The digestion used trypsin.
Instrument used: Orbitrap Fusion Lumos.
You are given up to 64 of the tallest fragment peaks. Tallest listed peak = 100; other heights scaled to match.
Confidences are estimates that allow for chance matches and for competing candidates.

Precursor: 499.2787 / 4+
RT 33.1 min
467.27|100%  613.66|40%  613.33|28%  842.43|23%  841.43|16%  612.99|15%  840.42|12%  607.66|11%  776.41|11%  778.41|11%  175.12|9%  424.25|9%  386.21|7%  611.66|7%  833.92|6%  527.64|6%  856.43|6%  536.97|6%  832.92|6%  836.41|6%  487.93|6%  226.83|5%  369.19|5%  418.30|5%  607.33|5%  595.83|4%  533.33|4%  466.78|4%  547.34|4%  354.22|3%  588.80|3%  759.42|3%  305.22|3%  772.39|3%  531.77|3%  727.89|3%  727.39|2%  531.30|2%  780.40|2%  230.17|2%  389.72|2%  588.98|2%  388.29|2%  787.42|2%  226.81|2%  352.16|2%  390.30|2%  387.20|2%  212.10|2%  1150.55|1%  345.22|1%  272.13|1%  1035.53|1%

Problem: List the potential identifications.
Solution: (+304.21)-IDRDEENK(+304.21)PNR
Conf.: near certain

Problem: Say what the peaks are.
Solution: 175.12 (y1+ +R) | 386.21 (y3+ +PN) | 466.78 (y5++ +NK(+304.21)) | 531.30 (y6++ +E) | 595.83 (y7++ +E) | 487.93 (y9+++ +RD) | 418.30 (b1+ +(+304.21)-I) | 533.33 (b2+ +D) | 345.22 (b3++ +R) | 531.77 (b6++ +DEE) | 588.80 (b7++ +N) | 536.97 (b8+++ +K(+304.21)) | 607.33 (b10+++ +PN) | 272.13 (y2-NH3+) | 369.19 (y3-NH3+) | 780.40 (y10-NH3++) | 390.30 (a1+) | 305.22 (intact tag)

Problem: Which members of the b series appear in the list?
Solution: b1, b2, b3, b6, b7, b8 and b10.

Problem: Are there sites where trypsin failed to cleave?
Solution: Yes, 1; the enzyme did not cut after R3.

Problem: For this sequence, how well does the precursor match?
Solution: The calculated value is m/z 499.2782, and the resulting error is +1.0 ppm.

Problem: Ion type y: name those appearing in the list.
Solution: y1, y3, y5, y6, y7 and y9.